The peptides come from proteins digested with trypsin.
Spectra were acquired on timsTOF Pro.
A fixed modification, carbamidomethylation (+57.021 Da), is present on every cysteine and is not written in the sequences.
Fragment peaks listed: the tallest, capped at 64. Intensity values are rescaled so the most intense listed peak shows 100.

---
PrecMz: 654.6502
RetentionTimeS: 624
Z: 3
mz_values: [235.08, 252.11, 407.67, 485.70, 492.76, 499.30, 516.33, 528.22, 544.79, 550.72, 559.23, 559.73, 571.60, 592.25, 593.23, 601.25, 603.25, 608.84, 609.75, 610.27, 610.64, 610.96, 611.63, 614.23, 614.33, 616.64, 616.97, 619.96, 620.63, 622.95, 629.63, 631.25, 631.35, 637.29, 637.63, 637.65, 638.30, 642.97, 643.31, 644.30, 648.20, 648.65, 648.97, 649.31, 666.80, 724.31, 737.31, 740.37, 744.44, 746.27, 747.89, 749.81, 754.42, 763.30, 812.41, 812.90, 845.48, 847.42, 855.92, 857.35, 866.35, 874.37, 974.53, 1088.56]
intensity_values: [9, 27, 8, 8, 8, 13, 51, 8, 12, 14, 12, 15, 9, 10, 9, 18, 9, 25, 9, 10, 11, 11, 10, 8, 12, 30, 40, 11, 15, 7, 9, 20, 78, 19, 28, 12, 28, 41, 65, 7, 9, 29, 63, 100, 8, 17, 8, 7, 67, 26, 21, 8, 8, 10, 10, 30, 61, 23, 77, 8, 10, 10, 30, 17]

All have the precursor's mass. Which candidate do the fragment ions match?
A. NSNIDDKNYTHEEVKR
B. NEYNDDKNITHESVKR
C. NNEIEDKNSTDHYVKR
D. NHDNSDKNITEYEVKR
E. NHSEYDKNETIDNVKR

Chosen: E (NHSEYDKNETIDNVKR). Matched b and y ions stand at 0 for A, 1 for B, 0 for C, 2 for D and 17 for E.

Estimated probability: 99%
Peak labels:
mz,ion
235.08,b2-NH3
252.11,b2
485.70,b8-H2O²⁺
499.30,y4-NH3
516.33,y4
544.79,y9²⁺
550.72,b9-NH3²⁺
559.23,b9²⁺
559.73,b9²⁺ 13C
601.25,b10-NH3²⁺
603.25,a5
608.84,y10²⁺
609.75,b10²⁺
614.23,b5-NH3
614.33,y5-NH3
616.64,y15³⁺
616.97,y15³⁺ 13C
631.25,b5
631.35,y5
648.65,precursor-H2O³⁺
648.97,precursor-NH3³⁺
649.31,precursor-NH3³⁺ 13C
744.44,y6
746.27,b6
747.89,y12²⁺
812.41,y13²⁺
845.48,y7
847.42,y14-NH3²⁺
855.92,y14²⁺
857.35,b7-NH3
874.37,b7
974.53,y8
1088.56,y9